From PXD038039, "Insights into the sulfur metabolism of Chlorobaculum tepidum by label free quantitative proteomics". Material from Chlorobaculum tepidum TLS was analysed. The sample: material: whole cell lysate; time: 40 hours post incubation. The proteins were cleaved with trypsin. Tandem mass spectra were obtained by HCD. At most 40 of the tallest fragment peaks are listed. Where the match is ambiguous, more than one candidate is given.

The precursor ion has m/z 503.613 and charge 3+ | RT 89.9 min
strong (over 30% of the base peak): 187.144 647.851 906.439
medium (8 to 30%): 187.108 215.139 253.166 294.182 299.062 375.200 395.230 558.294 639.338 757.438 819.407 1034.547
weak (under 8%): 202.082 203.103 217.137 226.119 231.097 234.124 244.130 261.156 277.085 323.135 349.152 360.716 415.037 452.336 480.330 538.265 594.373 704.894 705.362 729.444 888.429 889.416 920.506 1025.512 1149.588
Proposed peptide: TIIRPINYYNNK
Confidence in the match: 0.90
Not ruled out: none
Formula: C69H109N19O19 | Calculated mass: 1507.8147 Da | Taxon: Chlorobaculum tepidum | Residues the ladder does not order: T1-I2, I3-R4, P5-Y8, N11-K12
Peak identities:
187.144 → a2
215.139 → b2
244.130 → y2-NH3
261.156 → y2
375.200 → y3
480.330 → internal IIRP
538.265 → y4
639.338 → y10-NH3++
647.851 → y10++
1025.512 → y8
Looks chimeric with: VSNFYTFK [z=2] - b2 187.108, y2 294.182, y3 395.230, y4 558.294, y5 705.362, y6 819.407, y7 906.439